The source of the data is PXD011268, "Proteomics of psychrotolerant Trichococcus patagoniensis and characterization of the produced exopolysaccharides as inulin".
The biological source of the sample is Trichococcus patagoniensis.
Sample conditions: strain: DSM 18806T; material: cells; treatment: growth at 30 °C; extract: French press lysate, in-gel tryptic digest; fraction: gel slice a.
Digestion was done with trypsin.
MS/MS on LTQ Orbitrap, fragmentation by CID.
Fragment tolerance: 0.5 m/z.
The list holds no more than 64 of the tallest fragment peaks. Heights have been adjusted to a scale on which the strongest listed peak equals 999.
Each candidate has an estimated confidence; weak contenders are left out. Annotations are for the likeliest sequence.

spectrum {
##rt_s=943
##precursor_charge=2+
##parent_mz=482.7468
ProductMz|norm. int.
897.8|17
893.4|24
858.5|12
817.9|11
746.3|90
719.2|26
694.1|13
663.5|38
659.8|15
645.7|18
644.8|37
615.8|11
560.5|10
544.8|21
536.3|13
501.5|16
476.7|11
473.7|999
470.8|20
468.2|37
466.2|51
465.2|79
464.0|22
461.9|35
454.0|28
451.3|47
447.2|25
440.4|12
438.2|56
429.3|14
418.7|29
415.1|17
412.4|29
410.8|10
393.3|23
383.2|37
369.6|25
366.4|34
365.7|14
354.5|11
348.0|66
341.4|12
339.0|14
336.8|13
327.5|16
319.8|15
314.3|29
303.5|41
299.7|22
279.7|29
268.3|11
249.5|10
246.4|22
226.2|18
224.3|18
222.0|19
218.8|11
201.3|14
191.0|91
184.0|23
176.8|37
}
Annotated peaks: 746.3 = y7; 893.4 = y8 +F; 447.2 = y8++; 719.2 = b7; 191.0 = a2; 473.7 = prec-H2O++
Proposed peptide: AFTENVGAR, fairly high
Mass error: +1.7 ppm
Bonds covered: 3 of 8
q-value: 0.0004
Source protein: Transketolase (C8U37_11147, A0A2T5IJH5)
Species: Trichococcus patagoniensis